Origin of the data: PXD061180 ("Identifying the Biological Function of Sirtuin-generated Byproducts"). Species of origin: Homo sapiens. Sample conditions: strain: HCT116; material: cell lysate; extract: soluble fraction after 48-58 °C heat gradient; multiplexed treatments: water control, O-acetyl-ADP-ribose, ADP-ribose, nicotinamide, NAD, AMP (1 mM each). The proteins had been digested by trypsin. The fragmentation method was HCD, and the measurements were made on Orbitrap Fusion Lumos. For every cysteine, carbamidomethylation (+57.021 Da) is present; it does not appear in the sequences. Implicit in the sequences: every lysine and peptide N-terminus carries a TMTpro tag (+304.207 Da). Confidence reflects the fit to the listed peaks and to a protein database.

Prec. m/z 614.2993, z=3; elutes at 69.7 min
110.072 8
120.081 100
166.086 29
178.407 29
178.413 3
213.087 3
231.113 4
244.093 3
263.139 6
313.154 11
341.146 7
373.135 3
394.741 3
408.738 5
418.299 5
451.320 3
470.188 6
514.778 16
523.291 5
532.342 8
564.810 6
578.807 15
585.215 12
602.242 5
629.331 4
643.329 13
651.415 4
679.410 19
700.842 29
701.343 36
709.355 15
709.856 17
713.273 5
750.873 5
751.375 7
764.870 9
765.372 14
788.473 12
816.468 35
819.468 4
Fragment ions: [(110.072, "immonium H"), (120.081, "immonium F"), (166.086, "y1"), (213.087, "int PD"), (244.093, "int DQ"), (313.154, "y2"), (341.146, "int PDQ"), (373.135, "int DQE"), (408.738, "b4 2+"), (418.299, "b1"), (470.188, "int PDQE"), (514.778, "b6 2+"), (532.342, "b2"), (578.807, "b7 2+"), (585.215, "int PDQED"), (643.329, "b8 2+"), (651.415, "a3"), (679.410, "b3"), (700.842, "b9 2+"), (701.343, "b9 2+ isotope"), (713.273, "int PDQEDQ"), (764.870, "b10 2+"), (765.372, "b10 2+ isotope"), (788.473, "a4"), (816.468, "b4")]
Likeliest peptide: LNFHPDQEDQFF
Estimated probability: 0.99
Modifications: only the fixed ones; Elemental formula: C79[13C]7H118N18[15N]2O25; Calculated monoisotopic mass: 1839.8753 Da; Precursor mass error: +0.4 ppm; Cleavages seen: 10 of 11; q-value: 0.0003; From protein: FAST kinase domain-containing protein 4 (TBRG4, Q969Z0); Location: 379-390; Termini: one end was not made by the enzyme